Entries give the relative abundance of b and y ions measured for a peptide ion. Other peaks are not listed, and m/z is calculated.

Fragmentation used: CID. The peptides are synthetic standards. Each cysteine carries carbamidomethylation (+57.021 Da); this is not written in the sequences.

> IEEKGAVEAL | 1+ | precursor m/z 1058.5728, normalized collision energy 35
372.177	53	b3
431.250	6	y4
500.271	84	b4
502.287	10	y5
557.293	87	b5
559.309	18	y6
628.330	243	b6
687.404	152	y7
727.398	745	b7
816.446	419	y8
856.441	755	b8
927.478	999	b9
945.489	236	y9

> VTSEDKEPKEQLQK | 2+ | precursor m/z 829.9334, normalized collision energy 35
275.171	19	y2
288.155	2	b3
388.255	41	y3
417.198	23	b4
435.756	14	y7(2+)
500.277	6	y8(2+)
507.759	1	b9(2+)
516.314	84	y4
532.225	119	b5
564.325	84	y9(2+)
572.280	2	b10(2+)
621.838	91	y10(2+)
636.309	4	b11(2+)
645.357	114	y5
660.320	120	b6
686.359	31	y11(2+)
692.851	25	b12(2+)
729.875	264	y12(2+)
756.881	192	b13(2+)
773.452	44	y6
780.399	136	y13(2+)
789.362	643	b7
870.504	999	y7
886.415	31	b8
999.547	273	y8
1014.510	58	b9
1127.642	228	y9
1143.553	71	b10
1242.669	93	y10
1271.611	57	b11
1371.711	5	y11
1384.695	147	b12
1458.743	29	y12
1512.754	34	b13
1559.791	2	y13

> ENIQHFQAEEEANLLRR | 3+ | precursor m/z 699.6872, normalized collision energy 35
244.093	41	b2
279.198	2	y4(2+)
331.220	16	y2
336.219	6	y5(2+)
357.177	20	b3
371.738	99	y6(2+)
436.259	76	y7(2+)
444.304	13	y3
449.214	10	b7(2+)
485.235	12	b4
500.780	86	y8(2+)
549.254	12	b9(2+)
557.388	7	y4
565.302	34	y9(2+)
600.820	79	y10(2+)
622.294	27	b5
664.849	73	y11(2+)
671.431	27	y5
678.297	36	b11(2+)
738.384	667	y12(2+)
742.468	13	y6
769.363	20	b6
770.837	24	b13(2+)
806.913	999	y13(2+)
827.379	7	b14(2+)
870.942	473	y14(2+)
871.511	473	y7
897.421	8	b7
927.484	114	y15(2+)
961.971	67	b16(2+)
968.458	13	b8
1000.553	6	y8
1097.501	10	b9
1129.596	25	y9
1200.633	2	y10
1226.544	2	b10
1328.692	1	y11
1355.586	4	b11

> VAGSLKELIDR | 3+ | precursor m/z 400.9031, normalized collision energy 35
171.113	177	b2
175.119	33	y1
202.119	7	y3(2+)
228.134	7	b3
258.661	9	y4(2+)
278.676	6	b6(2+)
290.146	37	y2
315.166	6	b4
323.182	8	y5(2+)
343.198	11	b7(2+)
387.229	7	y6(2+)
428.250	9	b5
443.771	25	y7(2+)
456.282	6	b9(2+)
487.287	32	y8(2+)
513.795	8	b10(2+)
515.798	999	y9(2+)
516.314	710	y4
551.317	588	y10(2+)
556.345	12	b6
645.357	11	y5
685.388	15	b7
773.452	1	y6
798.472	8	b8

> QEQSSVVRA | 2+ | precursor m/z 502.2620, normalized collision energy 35
222.650	13	y4(2+)
246.156	660	y2
258.108	134	b2
345.224	672	y3
373.711	133	y7(2+)
386.167	81	b3
438.233	114	y8(2+)
444.293	454	y4
457.738	999	b8(2+)
473.199	54	b4
531.325	409	y5
560.231	26	b5
618.357	430	y6
659.299	44	b6
746.416	285	y7
758.368	29	b7
875.458	2	y8
914.469	1	b8

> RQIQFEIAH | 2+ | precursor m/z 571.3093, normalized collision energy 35
156.077	1	y1
227.114	149	y2
235.124	1	y4(2+)
263.658	1	b4(2+)
285.167	8	b2
337.193	9	b5(2+)
340.198	68	y3
398.251	22	b3
401.714	35	b6(2+)
429.229	1	y7(2+)
458.256	36	b7(2+)
469.241	31	y4
493.775	23	b8(2+)
526.310	77	b4
616.309	37	y5
673.378	53	b5
744.367	10	y6
802.421	287	b6
857.452	9	y7
915.505	353	b7
985.510	21	y8
986.542	999	b8